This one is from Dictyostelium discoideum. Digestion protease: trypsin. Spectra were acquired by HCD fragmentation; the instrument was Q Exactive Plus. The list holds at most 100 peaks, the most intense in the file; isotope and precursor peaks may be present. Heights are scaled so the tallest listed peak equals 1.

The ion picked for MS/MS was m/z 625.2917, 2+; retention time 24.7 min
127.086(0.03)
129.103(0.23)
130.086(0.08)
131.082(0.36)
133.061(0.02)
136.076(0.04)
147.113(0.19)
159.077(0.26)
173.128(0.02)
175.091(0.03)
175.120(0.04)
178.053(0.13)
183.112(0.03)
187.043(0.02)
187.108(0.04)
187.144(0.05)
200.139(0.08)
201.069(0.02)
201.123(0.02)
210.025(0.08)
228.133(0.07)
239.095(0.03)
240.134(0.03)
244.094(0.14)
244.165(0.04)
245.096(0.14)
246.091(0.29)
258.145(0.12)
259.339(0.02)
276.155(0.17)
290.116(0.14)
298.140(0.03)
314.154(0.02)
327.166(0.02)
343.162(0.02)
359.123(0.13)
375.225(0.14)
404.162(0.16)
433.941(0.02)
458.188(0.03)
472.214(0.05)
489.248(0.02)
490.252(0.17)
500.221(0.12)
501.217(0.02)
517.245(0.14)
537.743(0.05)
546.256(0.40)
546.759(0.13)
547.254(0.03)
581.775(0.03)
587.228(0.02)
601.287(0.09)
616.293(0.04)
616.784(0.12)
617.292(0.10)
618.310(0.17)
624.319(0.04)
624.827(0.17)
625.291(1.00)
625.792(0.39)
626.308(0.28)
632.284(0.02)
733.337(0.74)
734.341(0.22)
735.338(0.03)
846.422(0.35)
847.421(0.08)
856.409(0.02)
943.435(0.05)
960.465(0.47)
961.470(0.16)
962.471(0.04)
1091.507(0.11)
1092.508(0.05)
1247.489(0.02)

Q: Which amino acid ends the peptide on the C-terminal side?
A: Lysine (K).

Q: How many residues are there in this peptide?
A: 11 residues in total.

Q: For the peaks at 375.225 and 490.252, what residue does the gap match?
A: Spacing 115.027 -> aspartate (D), residue mass 115.027.

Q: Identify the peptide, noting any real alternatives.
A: SAMNIDQDVEK (secure)

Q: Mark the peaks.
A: 129.103 = y1-H2O+, 130.086 = y1-NH3+, 131.082 = a2+, 147.113 = y1+, 159.077 = b2+, 200.139 = NI-CO internal, 228.133 = NI internal, 244.094 = DQ internal, 246.091 = MN internal, 258.145 = y2-H2O+, 276.155 = y2+, 290.116 = b3+, 343.162 = NID internal, 359.123 = DQD internal, 375.225 = y3+, 404.162 = b4+, 458.188 = DQDV internal, 489.248 = a5+, 490.252 = y4+, 500.221 = b5-NH3+, 517.245 = b5+, 537.743 = y9-NH3++, 546.256 = y9++, 546.759 = y9++ iso1, 581.775 = y10++, 601.287 = y5-NH3+, 616.784 = p-NH3++, 618.310 = y5+, 625.291 = p++, 625.792 = p++ iso1, 733.337 = y6+, 734.341 = y6+ iso1, 735.338 = y6+ iso2, 846.422 = y7+, 847.421 = y7+ iso1, 943.435 = y8-NH3+, 960.465 = y8+, 961.470 = y8+ iso1, 962.471 = y8+ iso2, 1091.507 = y9+, 1092.508 = y9+ iso1

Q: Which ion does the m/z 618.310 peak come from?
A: m/z: 618.310 | Ion: y5+ | Description: the last 5 residues (QDVEK), charge 1+

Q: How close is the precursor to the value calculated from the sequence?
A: The calculated m/z is 625.2901, so the error is +2.6 ppm.